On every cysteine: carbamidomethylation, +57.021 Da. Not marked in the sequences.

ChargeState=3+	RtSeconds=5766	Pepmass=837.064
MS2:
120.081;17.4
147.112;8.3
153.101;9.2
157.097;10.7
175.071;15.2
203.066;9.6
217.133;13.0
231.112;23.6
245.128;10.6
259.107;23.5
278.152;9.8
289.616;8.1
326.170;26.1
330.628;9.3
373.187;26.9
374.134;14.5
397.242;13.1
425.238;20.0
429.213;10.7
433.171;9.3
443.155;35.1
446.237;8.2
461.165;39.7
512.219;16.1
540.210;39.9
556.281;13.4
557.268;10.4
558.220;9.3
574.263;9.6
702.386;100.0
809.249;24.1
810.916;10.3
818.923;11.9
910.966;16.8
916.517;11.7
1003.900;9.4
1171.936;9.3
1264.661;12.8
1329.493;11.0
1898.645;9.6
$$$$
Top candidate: (-17.03)-QFDSPMPSPFQGGSFTLPLDVMK (99%)
Matched intensity: 79%; Cleavages seen: 11 of 22; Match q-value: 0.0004; From protein: Microtubule-associated protein 2 (MAP2, P11137); Protein positions: 308-330; Protein's organism: Homo sapiens; Neutral mass: 2508.170 Da
What each peak is: 120.08 [Imm-F] | 147.11 [y1] | 175.07 [int. DS-28] | 203.07 [int. DS] | 217.13 [int. PF-28] | 231.11 [a2] | 245.13 [int. PF] | 259.11 [b2] | 278.15 [y2] | 326.17 [int. PLD] | 373.19 [int. PFQ] | 374.13 [b3] | 425.24 [int. PLDV] | 429.21 [int. PSPF] | 433.17 [a4] | 443.16 [b4-18] | 461.17 [b4] | 540.21 [b5-18] | 556.28 [int. PLDVM] | 557.27 [int. PSPFQ] | 558.22 [b5] | 574.26 [int. PFQGGS] | 702.39 [y6] | 818.92 [y15^2] | 910.97 [y17^2] | 916.52 [y8] | 1264.66 [y12]

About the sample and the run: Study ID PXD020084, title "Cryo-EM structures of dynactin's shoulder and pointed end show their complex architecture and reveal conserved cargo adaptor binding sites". The analysed material came from Homo sapiens. Structural study of the dynactin complex combining cryo-EM with crosslinking mass spectrometry to build models of the shoulder and pointed end. Purified dynactin was crosslinked with BS3, digested, and crosslinked peptides were enriched by strong cation exchange and size exclusion chromatography fractionation before LC-MS/MS; crosslinks support subunit assignment. Sample details: run type: fraction series; material: purified dynactin complex from brain; treatment: BS3 crosslinking; dose: 1.5 mM BS3; time: 2 hours crosslinking at 4 °C; extract: peptide size exclusion crosslink enrichment; fraction: SEC fraction 10. Proteolysis was carried out with trypsin. Which instrument? Orbitrap Fusion Lumos.